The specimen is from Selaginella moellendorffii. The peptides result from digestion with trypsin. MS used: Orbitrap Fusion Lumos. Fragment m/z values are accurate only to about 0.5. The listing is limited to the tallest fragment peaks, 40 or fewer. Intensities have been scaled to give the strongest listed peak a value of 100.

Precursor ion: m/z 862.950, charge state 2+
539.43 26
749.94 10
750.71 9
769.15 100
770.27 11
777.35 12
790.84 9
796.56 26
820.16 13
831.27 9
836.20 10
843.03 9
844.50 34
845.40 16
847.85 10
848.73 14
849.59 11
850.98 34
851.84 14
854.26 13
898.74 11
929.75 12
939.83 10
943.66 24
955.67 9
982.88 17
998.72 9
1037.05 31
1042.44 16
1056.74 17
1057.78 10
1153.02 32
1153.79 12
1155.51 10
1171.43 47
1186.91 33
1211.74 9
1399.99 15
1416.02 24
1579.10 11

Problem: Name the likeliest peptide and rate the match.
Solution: LIVDDLLM[Oxidation]WATQYK
Estimated confidence: confident

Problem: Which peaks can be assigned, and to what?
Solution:
y4: 539.43
y6: 796.56
y7: 943.66
y8: 1056.74
y11: 1399.99
b8: 929.75
b10: 1186.91
b12: 1416.02
b13: 1579.10
parent-H2O(2+): 854.26
y8 M+1: 1057.78